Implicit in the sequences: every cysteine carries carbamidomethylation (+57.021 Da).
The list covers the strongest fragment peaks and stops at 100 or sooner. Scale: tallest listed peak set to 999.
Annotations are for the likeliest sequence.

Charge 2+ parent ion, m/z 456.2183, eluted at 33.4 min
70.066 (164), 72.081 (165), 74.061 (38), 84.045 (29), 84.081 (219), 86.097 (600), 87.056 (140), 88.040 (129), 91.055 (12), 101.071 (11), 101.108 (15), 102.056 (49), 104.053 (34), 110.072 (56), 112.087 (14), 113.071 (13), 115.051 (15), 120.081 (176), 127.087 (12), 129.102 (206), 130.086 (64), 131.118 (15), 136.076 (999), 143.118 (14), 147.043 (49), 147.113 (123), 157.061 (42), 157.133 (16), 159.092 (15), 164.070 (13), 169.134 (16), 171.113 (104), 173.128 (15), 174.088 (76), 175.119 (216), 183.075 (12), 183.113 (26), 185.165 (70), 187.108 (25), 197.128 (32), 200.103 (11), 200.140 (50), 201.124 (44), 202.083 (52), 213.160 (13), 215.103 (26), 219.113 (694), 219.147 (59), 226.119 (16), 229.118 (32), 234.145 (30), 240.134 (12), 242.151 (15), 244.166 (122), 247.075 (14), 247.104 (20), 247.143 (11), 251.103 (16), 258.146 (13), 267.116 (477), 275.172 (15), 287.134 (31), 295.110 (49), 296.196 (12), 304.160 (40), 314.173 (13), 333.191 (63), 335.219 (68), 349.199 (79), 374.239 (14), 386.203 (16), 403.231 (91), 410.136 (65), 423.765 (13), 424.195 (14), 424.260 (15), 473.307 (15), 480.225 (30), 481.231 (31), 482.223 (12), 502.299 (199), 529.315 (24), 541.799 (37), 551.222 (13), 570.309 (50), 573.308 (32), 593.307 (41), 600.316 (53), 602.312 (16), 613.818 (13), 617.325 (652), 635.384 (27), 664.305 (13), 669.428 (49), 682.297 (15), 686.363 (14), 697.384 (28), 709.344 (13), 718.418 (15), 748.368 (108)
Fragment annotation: 175.119 (y(1) +R), 304.160 (y(2) +E), 403.231 (y(3) +V), 502.299 (y(4) +V), 617.325 (y(5) +D), 748.368 (y(6) +M), 295.110 (b(2) +YM), 410.136 (b(3) +D), 287.134 (y(2)-NH3), 386.203 (y(3)-NH3), 267.116 (a(2)), 314.173 (internal DVV), 72.081 (immonium V), 84.045 (immonium E-H2O), 88.040 (immonium D), 102.056 (immonium E), 104.053 (immonium M), 112.087 (immonium R-NH3), 136.076 (immonium Y)
Candidates:
1. YMDVVER | 0.99
Modifications: none | Calculated mass: 910.4219 Da | Error: +0.2 ppm | Intensity explained: 43% | Bonds covered: 6 of 6 | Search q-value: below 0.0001 | Protein: Transferrin (A0A7M7QMN1) | Protein positions: 382-388

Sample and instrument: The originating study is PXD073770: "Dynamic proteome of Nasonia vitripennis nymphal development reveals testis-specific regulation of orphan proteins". Organism: Nasonia vitripennis. The proteins underwent trypsin digestion. The data come from Q Exactive HF.